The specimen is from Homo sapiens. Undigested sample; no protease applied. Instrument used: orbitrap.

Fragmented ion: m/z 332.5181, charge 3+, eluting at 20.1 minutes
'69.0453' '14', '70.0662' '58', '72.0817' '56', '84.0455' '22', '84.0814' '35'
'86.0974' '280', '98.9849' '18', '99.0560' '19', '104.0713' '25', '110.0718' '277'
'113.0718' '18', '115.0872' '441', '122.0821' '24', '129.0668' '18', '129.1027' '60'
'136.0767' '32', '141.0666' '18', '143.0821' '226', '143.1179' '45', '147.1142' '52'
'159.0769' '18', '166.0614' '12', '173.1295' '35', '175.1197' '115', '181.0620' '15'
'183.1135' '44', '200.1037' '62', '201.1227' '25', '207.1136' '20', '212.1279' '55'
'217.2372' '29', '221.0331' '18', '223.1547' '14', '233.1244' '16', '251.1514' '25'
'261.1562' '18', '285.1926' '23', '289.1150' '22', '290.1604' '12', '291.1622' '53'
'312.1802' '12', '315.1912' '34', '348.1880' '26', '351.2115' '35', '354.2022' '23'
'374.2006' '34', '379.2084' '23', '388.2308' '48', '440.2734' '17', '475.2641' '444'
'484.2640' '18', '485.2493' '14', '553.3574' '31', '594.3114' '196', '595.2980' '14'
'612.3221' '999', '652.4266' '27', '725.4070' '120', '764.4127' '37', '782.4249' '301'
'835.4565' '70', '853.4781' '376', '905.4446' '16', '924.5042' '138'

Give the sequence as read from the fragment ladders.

For the precursor at m/z 332.5181 in charge state 3+, the neutral mass is 994.532 Da.

The y ladder begins at 19.018 (water plus a proton) and is read from the C-terminus:
y1 175.1197: +156.1019 = R
y3 388.2308: +213.1111 = a mass that would fit G + R, or N + V
y4 475.2641: +87.0333 = S
y5 612.3221: +137.0580 = H
y6 725.4070: +113.0849 = L/I
y7 782.4249: +57.0179 = G
y9 924.5042: +142.0793 = maybe A + A
Taking the last y ion from MH+ leaves 71.04 = A

From these steps alone: A[gap 142.0793]GLHS[gap 213.1111]R. L is written for L/I.

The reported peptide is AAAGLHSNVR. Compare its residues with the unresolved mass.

142.0793: AA, 142.074 by calculation
213.1111: NV, 213.111 by calculation
The whole peptide comes to 994.531 Da, against 994.532 measured.

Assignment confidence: high, 99%
Matched peaks: 612.32 -> y5; 475.26 -> y4; 115.09 -> a2; 782.42 -> y7; 86.10 -> Imm-L/I; 110.07 -> Imm-H; 143.08 -> b2; 594.31 -> y5-H2O; 924.50 -> y9; 725.41 -> y6; 175.12 -> y1; 835.46 -> y8-H2O; 200.10 -> int(AAG); 72.08 -> Imm-V; 388.23 -> y3; 764.41 -> y7-H2O; 251.15 -> int(LH); 354.20 -> y6-H2O^2+; 379.21 -> int(AGLH); 129.07 -> int(AG); 595.30 -> y5-NH3; 223.15 -> int(LH-CO)